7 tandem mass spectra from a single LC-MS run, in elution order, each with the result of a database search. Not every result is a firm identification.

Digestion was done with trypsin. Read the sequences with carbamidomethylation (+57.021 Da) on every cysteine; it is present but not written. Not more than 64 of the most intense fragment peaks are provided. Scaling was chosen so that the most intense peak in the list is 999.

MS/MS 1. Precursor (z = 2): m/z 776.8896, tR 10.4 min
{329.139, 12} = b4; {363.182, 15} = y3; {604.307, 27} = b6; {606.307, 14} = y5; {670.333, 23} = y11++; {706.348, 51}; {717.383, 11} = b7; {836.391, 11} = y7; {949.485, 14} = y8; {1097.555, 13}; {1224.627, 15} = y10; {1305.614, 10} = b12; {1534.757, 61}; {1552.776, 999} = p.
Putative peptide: AAADKFLETKDDTK
P(correct): 90%
Calculated monoisotopic mass: 1551.7781 Da

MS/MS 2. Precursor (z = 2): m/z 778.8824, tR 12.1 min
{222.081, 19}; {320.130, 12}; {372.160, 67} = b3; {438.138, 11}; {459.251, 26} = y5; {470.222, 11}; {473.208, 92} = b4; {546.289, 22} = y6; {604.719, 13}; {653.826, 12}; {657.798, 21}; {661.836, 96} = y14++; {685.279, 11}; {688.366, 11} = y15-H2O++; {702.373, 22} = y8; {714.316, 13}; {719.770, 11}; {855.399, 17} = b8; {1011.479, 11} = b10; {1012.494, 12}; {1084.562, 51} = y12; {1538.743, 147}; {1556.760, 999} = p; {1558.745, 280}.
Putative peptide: YAHTPVADGVSPSAGK
P(correct): 90%
Calculated monoisotopic mass: 1555.7631 Da

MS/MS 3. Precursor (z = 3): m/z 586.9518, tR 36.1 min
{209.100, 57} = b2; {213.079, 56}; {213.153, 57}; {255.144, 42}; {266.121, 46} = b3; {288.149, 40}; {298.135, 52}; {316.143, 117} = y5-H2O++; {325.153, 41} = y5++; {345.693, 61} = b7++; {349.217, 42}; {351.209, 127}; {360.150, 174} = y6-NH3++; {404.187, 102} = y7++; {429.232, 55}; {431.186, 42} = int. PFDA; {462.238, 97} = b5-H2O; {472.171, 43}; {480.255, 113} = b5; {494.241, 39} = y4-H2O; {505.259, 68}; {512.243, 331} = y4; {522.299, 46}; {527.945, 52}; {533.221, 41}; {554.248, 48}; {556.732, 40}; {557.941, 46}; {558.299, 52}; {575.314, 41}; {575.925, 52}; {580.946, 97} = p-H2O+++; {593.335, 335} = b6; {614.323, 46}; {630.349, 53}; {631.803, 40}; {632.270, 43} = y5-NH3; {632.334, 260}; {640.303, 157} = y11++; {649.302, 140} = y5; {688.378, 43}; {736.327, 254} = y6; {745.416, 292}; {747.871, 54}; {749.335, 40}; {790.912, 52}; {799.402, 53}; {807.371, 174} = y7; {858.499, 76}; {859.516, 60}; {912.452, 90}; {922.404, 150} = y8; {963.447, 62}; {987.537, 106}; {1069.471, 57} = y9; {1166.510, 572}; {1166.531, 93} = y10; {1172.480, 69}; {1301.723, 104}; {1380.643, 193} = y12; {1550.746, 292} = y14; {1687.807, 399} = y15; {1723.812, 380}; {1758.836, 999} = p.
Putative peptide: AHGITLPFDASHSYSR
P(correct): 99%
Calculated monoisotopic mass: 1757.8485 Da

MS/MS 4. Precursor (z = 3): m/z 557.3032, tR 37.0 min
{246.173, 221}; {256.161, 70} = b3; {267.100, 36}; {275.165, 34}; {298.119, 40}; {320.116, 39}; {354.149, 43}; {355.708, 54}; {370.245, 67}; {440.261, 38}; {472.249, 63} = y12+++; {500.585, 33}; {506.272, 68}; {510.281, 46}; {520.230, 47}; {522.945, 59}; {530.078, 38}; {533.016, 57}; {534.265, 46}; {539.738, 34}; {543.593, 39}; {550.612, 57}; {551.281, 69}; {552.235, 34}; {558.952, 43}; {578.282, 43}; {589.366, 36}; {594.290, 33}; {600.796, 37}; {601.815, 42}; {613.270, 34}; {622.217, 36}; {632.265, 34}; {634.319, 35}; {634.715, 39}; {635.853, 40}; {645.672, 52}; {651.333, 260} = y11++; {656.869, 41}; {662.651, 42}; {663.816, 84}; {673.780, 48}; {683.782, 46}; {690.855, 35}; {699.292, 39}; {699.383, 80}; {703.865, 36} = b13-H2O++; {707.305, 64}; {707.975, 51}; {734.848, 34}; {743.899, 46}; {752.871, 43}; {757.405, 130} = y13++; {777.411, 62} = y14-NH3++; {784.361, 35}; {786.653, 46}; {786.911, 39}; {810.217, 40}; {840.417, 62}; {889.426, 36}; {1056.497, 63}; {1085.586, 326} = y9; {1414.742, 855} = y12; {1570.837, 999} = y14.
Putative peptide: VGVITDIRQETPDVK
P(correct): 90%
Calculated monoisotopic mass: 1668.9046 Da

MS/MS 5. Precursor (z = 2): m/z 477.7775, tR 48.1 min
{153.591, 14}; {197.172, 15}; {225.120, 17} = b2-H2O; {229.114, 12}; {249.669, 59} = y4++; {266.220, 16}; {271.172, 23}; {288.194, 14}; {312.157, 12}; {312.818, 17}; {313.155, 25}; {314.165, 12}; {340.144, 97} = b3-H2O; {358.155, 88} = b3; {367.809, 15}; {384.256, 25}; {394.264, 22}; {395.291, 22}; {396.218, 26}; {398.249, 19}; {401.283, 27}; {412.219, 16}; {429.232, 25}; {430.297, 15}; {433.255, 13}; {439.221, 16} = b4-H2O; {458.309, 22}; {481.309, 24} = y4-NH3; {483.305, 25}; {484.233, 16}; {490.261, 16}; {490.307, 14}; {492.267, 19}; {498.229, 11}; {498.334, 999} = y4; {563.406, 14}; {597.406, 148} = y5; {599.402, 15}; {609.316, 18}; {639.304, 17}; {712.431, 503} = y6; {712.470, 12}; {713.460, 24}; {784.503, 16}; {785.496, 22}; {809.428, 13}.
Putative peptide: IEDVIIPR
P(correct): 65%

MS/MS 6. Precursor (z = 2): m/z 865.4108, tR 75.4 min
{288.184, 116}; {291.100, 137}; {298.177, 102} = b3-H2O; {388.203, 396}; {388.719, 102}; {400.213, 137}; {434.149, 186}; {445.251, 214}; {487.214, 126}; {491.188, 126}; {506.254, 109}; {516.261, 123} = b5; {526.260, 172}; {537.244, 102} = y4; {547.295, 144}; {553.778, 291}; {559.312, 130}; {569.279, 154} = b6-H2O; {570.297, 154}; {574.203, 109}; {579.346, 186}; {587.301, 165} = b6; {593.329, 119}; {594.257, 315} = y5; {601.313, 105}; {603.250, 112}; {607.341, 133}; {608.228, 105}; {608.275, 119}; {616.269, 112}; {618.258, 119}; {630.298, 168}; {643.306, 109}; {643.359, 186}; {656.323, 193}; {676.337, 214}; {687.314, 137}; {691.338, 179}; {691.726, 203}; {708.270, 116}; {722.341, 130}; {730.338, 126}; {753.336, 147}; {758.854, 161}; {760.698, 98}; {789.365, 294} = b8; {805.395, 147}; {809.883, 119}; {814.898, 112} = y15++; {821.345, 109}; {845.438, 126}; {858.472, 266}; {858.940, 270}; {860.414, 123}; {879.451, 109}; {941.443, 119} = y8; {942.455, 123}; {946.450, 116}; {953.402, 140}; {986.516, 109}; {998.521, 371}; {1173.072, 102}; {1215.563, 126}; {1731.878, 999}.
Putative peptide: TTLAEAMAYLAGM(ox)TNR
P(correct): 90%
Calculated monoisotopic mass: 1728.8175 Da

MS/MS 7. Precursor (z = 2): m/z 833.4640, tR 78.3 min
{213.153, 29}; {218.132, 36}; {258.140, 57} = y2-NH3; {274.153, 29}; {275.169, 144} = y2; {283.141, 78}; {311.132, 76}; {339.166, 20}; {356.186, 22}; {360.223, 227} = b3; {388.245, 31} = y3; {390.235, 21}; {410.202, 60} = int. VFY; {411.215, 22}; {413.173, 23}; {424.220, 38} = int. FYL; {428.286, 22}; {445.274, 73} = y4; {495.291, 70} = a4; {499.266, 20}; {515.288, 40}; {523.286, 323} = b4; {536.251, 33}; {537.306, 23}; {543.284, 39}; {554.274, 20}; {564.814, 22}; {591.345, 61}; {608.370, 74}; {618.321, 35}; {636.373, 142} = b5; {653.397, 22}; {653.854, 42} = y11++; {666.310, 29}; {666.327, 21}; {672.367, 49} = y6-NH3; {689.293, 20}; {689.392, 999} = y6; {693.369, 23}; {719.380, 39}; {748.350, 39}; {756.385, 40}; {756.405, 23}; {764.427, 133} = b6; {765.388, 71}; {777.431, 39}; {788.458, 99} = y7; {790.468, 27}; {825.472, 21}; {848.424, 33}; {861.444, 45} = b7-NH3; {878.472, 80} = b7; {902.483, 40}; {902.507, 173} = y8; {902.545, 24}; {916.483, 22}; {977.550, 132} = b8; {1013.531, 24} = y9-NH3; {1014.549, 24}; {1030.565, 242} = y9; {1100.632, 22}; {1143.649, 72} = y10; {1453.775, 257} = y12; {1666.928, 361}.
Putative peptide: IVFYLQNVPFGIQK
P(correct): 99%
Calculated monoisotopic mass: 1664.9290 Da